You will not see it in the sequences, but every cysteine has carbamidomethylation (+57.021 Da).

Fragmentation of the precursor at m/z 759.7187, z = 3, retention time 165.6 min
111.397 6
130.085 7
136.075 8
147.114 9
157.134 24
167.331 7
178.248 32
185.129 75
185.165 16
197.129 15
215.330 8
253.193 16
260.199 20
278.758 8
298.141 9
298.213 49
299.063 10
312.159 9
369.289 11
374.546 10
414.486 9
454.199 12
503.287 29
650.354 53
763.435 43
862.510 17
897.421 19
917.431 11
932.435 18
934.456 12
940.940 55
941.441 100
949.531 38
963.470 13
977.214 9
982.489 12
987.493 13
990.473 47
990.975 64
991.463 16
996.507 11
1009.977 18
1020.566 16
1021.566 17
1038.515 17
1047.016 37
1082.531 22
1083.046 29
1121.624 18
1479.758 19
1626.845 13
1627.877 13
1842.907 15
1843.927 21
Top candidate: LALVSEFTQETASVIFGGEIK with a potassium ion in place of a proton (+37.956 Da) (unlocalised)
Match confidence: 90%
From protein: Protein disulfide-isomerase 2 (pdi-2, Q17770)
Position in protein: 230-250
Protein's organism: Caenorhabditis elegans
Observed mass: 2276.134 Da
Assigned peaks:
- y1, 147.114
- y2, 260.199
- y5, 503.287
- y6, 650.354
- y7, 763.435
- y8, 862.510
- y9, 949.531
- y10, 1020.566
- y11, 1121.624
- y14, 1479.758
- y15, 1626.845
- y16²⁺, 897.421
- y17²⁺, 940.940
- y18²⁺, 990.473
- y19²⁺, 1047.016
- y20²⁺, 1082.531
- b2, 185.129
- b3, 298.213
- y1-NH3, 130.085
- y17-NH3²⁺, 932.435
- y19-NH3²⁺, 1038.515
- a2, 157.134
- y17²⁺ iso1, 941.441
- y18²⁺ iso1, 990.975
- y10 iso1, 1021.566

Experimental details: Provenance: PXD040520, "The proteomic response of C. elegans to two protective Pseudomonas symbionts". The sample originates from Caenorhabditis elegans. Cleavage enzyme: trypsin. Tandem mass spectra were obtained on Orbitrap Fusion Lumos by means of HCD fragmentation.